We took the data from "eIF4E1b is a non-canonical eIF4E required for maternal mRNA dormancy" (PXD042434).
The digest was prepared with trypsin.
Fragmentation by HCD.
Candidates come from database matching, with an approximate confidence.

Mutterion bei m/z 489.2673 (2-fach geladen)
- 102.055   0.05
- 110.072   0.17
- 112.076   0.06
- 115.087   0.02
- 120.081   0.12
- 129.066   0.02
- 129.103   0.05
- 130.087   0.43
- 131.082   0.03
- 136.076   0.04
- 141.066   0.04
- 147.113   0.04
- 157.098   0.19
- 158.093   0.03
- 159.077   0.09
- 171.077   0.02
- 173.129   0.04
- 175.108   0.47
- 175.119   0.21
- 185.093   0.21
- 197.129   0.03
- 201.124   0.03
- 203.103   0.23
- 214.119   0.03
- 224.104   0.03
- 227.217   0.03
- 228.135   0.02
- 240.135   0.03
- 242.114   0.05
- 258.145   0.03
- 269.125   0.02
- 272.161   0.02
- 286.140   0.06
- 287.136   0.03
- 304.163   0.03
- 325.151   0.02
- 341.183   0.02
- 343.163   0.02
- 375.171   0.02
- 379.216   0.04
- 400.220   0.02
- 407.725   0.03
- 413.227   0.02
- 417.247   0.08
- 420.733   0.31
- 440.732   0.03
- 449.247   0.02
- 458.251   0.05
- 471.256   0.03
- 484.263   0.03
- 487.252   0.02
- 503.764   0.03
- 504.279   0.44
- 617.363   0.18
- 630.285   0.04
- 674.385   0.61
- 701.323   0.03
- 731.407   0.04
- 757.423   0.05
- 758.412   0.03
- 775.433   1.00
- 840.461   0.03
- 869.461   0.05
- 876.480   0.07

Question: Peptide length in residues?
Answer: 9 residues long.

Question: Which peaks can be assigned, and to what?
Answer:
- y1, 175.119
- y2, 304.163
- y3, 417.247
- y4, 504.279
- y5, 617.363
- y7, 775.433
- y8, 876.480
- b2, 203.103
- y1-NH3, 158.093
- y2-NH3, 287.136
- y3-NH3, 400.220
- y4-NH3, 487.252
- y7-H2O, 757.423
- y7-NH3, 758.412
- y7-H2O²⁺, 379.216
- b2-H2O, 185.093
- b3-H2O, 286.140
- b4-H2O, 343.163
- a2, 175.108
- TG-CO internal, 131.082
- TG-H2O internal, 141.066
- TG internal, 159.077
- LS-CO internal, 173.129
- LS internal, 201.124
- GLS-H2O internal, 240.135
- GLS internal, 258.145
- TGL internal, 272.161
- immonium E, 102.055

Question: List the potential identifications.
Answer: TTTGLSLER
Certainty: high
Next best: none found